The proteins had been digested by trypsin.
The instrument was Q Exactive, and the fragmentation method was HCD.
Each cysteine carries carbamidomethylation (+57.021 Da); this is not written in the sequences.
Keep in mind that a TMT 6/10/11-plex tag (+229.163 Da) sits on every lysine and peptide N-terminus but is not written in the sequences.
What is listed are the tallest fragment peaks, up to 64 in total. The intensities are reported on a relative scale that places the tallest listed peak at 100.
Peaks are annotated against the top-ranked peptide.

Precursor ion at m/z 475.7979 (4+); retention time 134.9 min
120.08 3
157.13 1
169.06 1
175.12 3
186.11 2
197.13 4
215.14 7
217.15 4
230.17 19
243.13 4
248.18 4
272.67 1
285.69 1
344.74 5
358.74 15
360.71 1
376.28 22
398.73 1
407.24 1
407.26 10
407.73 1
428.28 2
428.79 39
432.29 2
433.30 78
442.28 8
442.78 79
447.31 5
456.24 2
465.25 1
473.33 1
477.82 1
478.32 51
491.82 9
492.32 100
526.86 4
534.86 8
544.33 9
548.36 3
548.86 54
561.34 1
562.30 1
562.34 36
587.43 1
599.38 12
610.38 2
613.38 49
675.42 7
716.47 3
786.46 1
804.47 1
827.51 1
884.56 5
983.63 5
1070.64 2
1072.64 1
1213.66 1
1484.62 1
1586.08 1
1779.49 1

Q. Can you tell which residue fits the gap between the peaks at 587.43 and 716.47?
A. Gap 129.04: glutamate (E), residue mass 129.04.

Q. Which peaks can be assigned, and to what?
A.
  215.14 internal-LE-CO
  217.15 y2²⁺
  230.17 cleaved tag
  243.13 internal-LE
  272.67 y3-H2O²⁺
  358.74 b2²⁺
  376.28 y1
  407.26 b3²⁺
  433.30 y2
  442.78 b4²⁺
  492.32 b5²⁺
  544.33 y8²⁺
  548.86 b6²⁺
  562.34 y3
  587.43 b1
  613.38 b7²⁺
  675.42 y4
  716.47 b2
  786.46 y5-H2O
  804.47 y5
  884.56 b4
  983.63 b5
  1070.64 y8-NH3

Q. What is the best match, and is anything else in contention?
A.
#1 KEPAVLELEGK (confident)

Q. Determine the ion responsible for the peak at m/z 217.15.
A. m/z 217.15 is assigned as y2²⁺, that is, the last 2 residues (GK), charge 2+.

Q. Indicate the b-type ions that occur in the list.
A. b1, b2, b3, b4, b5, b6 and b7.